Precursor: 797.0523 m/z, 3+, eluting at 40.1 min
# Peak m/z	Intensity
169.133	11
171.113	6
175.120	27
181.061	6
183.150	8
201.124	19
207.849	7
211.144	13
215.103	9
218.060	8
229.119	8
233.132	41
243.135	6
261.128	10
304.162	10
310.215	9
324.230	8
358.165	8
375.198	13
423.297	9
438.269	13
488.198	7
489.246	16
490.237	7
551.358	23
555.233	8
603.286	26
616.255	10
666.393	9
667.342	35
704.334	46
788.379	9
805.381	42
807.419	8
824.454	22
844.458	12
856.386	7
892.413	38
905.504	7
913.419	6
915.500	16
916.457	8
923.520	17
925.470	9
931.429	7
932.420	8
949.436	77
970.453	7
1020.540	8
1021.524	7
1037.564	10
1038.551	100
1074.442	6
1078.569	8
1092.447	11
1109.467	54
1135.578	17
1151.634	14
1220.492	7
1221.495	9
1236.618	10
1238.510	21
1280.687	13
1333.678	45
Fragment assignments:
| m/z | ion |
|---|---|
| 175.120 | y(1) |
| 304.162 | y(2) |
| 375.198 | y(3) |
| 489.246 | y(4) |
| 603.286 | y(5) |
| 704.334 | y(6) |
| 805.381 | y(7) |
| 892.413 | y(8) |
| 949.436 | y(9) |
| 1109.467 | y(10) |
| 555.233 | y(10)^2+ |
| 1238.510 | y(11) |
| 211.144 | b(2) |
| 324.230 | b(3) |
| 423.297 | b(4) |
| 551.358 | b(5) |
| 824.454 | b(8) |
| 923.520 | b(9) |
| 1038.551 | b(10) |
| 1151.634 | b(11) |
| 1280.687 | b(12) |
| 931.429 | y(9)-H2O |
| 1092.447 | y(10)-NH3 |
| 1220.492 | y(11)-H2O |
| 1221.495 | y(11)-NH3 |
| 807.419 | b(8)-NH3 |
| 905.504 | b(9)-H2O |
| 1020.540 | b(10)-H2O |
| 1021.524 | b(10)-NH3 |
| 183.150 | a(2) |
| 201.124 | internal TV |
| 215.103 | internal VD |
| 218.060 | internal C[+57.0215]G |
| 229.119 | internal DI |
| 243.135 | internal IE |
| 310.215 | internal PLV |
| 438.269 | internal PLVQ |
Candidate: IPLVQN[+0.9840]GTVDIEC[+57.0215]GSTTNNAER
Match probability: 95%
Competing matches: none
Mods: deamidation on N6 and carbamidomethylation on C13; Error: +5.2 ppm; Bond coverage: 18 of 21; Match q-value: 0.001; Neutral mass: 2388.135 Da

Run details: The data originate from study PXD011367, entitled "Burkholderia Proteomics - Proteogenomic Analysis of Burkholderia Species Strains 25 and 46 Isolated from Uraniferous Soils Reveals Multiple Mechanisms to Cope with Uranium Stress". This sample is of Burkholderia sp. H5.7(2011) origin. Sample details: strain: SRS-46; genome: SAMN08567954; material: cells; treatment: untreated (no uranium); dose: 0 µM uranium; time: 1 day; medium: 4 M medium with 0.04% yeast extract. Enzyme: trypsin. Instrument of acquisition: Q Exactive.